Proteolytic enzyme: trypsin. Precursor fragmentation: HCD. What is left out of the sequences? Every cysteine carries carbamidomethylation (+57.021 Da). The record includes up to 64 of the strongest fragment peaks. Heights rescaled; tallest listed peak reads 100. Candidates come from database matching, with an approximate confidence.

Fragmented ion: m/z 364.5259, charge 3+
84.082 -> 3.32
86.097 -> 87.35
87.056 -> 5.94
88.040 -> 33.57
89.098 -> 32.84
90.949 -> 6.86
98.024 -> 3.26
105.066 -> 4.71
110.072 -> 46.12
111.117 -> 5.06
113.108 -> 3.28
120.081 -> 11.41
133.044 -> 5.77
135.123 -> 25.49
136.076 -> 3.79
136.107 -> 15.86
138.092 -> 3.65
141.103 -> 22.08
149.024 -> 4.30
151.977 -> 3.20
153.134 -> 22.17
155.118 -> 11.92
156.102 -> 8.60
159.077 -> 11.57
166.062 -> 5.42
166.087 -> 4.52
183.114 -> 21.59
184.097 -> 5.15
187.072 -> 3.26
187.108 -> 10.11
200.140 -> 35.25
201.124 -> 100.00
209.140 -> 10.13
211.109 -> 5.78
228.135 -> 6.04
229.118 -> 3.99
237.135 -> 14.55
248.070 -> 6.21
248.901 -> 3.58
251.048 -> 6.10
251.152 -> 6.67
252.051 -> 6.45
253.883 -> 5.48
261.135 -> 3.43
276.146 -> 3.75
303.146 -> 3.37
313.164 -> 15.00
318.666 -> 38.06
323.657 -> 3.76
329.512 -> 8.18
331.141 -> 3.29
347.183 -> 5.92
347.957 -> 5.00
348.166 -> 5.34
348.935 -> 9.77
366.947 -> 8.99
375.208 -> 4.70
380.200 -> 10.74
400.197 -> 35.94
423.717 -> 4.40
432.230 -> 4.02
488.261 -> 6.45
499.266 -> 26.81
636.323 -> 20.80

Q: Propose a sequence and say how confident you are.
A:
  DLNIHVSCK[Label:13C(6)]	almost certain

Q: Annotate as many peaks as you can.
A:
L/I immonium: 86.097
N immonium: 87.056
a(1): 88.040
H immonium: 110.072
C(cam) immonium: 133.044
y(1)-18: 135.123
y(1)-17: 136.107
y(1): 153.134
int. VS: 187.108
int. LN-28: 200.140
a(2): 201.124
int. HV-28: 209.140
b(2)-18: 211.109
int. LN: 228.135
b(2): 229.118
int. HV: 237.135
int. SC: 248.070
int. IH: 251.152
y(2): 313.164
y(5)^2+: 318.666
y(6)^2+: 375.208
y(3): 400.197
y(7)-17^2+: 423.717
y(7)^2+: 432.230
y(4): 499.266
y(5): 636.323

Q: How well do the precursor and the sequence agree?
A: Against the calculated m/z of 364.5252, the error is +2.0 ppm.

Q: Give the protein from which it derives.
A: Scavenger receptor cysteine-rich domain-containing protein DMBT1 (Dmbt1, Q60997), residues 1836 to 1844.

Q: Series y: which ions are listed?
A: y1, y2, y3, y4, y5, y6 and y7.

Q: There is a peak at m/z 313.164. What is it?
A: The ion at m/z 313.164 is y(2), corresponding to the last 2 residues (CK), charge 1+.